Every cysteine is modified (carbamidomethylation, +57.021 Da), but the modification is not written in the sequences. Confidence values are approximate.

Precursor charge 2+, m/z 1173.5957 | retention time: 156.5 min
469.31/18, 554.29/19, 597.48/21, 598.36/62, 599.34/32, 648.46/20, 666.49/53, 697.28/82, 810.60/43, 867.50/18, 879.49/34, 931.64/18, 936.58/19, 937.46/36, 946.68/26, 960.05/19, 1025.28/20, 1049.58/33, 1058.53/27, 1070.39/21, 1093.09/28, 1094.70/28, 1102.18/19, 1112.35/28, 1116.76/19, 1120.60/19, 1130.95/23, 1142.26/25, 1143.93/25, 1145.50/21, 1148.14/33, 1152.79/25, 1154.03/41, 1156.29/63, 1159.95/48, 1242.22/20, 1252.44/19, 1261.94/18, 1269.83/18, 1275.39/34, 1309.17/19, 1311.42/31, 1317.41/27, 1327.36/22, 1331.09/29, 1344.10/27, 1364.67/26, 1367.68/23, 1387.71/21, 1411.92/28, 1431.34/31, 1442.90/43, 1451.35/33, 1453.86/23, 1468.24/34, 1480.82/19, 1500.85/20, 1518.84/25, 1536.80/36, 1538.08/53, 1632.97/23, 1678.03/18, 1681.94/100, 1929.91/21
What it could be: {"(+43.01)-DVLQVVIGDGEEIGNVFTSSPK": "low"}
Measured neutral mass: 2345.177 Da
What each peak is:
- 666.49: y6
- 879.49: y8
- 936.58: y9
- 1049.58: y10
- 1364.67: y13
- 1536.80: y15
- 1094.70: y21²⁺
- 598.36: b5
- 697.28: b6
- 810.60: b7
- 867.50: b8
- 648.46: y6-H2O
- 1518.84: y15-H2O
- 599.34: b5 isotope

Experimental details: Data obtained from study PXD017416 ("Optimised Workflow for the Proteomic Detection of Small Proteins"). The sample under study is from Bacillus subtilis subsp. subtilis str. 168. The sample: strain: 168 trp+; material: cells; extract: Lys-C digest; method: LTQ Orbitrap Elite, CID. Note that fragmentation was by CID. Fragment masses are of low resolution, good to about 0.5 m/z.